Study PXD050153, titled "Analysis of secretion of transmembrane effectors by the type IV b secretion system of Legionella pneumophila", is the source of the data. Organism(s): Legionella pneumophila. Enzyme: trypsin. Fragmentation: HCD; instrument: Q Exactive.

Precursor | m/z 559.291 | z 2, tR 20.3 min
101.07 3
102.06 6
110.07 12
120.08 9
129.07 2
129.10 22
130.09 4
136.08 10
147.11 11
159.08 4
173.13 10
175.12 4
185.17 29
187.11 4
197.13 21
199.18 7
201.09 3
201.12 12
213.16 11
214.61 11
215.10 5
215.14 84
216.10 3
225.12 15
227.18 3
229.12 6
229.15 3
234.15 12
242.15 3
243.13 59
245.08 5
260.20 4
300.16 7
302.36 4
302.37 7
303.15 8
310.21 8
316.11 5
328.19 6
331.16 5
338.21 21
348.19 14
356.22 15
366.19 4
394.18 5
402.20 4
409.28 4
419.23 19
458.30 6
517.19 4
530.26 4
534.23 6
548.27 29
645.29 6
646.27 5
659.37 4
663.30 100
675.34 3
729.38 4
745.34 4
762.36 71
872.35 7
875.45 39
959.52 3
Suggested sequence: ELLVDQ(deam)ANSK
Conf.: confident
Not ruled out: -
Modifications: deamidation on Q6
Theoretical neutral mass: 1116.5663 Da
Explained intensity: 76%
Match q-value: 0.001
Measured neutral mass: 1116.567 Da
Order taken from the database: E1-L2
Annotated peaks: y1 = 147.11, y2 = 234.15, y3 = 348.19, y4 = 419.23, y5 = 548.27, y6 = 663.30, y7 = 762.36, y8 = 875.45, b2 = 243.13, b3 = 356.22, y1-H2O = 129.10, y1-NH3 = 130.09, y3-NH3 = 331.16, y4-NH3 = 402.20, y5-H2O = 530.26, y6-H2O = 645.29, y6-NH3 = 646.27, y7-NH3 = 745.34, b2-H2O = 225.12, b3-H2O = 338.21, a1 = 102.06, a2 = 215.14, internal LV-CO = 185.17, internal VD-CO = 187.11, internal LL-CO = 199.18, internal Q(deam)A = 201.09, internal LV = 213.16, internal VD = 215.10, internal LL = 227.18, internal DQ(deam) = 245.08, internal DQ(deam)A = 316.11, internal LVD = 328.19